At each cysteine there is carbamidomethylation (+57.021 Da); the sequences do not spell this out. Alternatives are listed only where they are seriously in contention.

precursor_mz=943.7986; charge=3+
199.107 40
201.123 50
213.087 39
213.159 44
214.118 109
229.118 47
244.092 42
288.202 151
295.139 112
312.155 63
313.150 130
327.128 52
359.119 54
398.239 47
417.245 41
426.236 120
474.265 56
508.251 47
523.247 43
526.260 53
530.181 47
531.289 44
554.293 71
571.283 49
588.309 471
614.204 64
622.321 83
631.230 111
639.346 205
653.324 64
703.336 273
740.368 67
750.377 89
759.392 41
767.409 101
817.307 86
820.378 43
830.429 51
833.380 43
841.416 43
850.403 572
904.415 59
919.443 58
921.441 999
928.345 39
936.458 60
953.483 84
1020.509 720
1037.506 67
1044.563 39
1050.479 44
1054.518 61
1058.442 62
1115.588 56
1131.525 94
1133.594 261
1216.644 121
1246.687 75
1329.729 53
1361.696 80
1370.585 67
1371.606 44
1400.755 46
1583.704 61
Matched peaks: 288.202: y2+ +IR; 417.245: y3+ +E; 474.265: y4+ +G; 588.309: y5+ +N; 703.336: y6+ +D; 850.403: y7+ +F; 921.441: y8+ +A; 1020.509: y9+ +V; 1133.594: y10+ +L; 1246.687: y11+ +L; 1361.696: y12+ +D; 214.118: b2+ +VN; 526.260: b5+ +PTN; 639.346: b6+ +I; 767.409: b7+ +Q; 953.483: b8+ +W; 1583.704: b14+; 571.283: y5-NH3+; 833.380: y7-NH3+; 904.415: y8-NH3+; 1115.588: y10-H2O+; 508.251: b5-H2O+; 622.321: b6-NH3+; 750.377: b7-NH3+; 936.458: b8-NH3+; 1037.506: b9-NH3+; 199.107: internal PT; 201.123: internal DL-CO; 213.159: internal LV; 229.118: internal DL; 244.092: internal NE; 295.139: internal NPT-H2O; 313.150: internal NPT; 359.119: internal NED; 426.236: internal PTNI; 554.293: internal PTNIQ; 740.368: internal PTNIQW
Rank 1: VNPTNIQWTGNNEDLLVAFDNGEIR [99%]
Modified residues: none | Chemical formula: C123H189N35O42 | Calculated mass: 2828.3729 Da | Share of listed intensity explained: 78% | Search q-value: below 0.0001 | Precursor neutral mass: 2828.374 Da | Order not fixed by the main ion series: V1-N2, P3-N5, T9-E13, I24-R25
Probable second peptide in the scan: TTLTAAITATLALDGGAQAK (2+, m/z 944.52): 531.289: y6+; 830.429: y9+; 1044.563: y11+; 1216.644: y13+; 1329.729: y14+

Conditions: Source species: Phaeodactylum tricornutum. Experimental condition: material: cells. Proteins were digested with trypsin. For these measurements the instrument was Q Exactive Plus.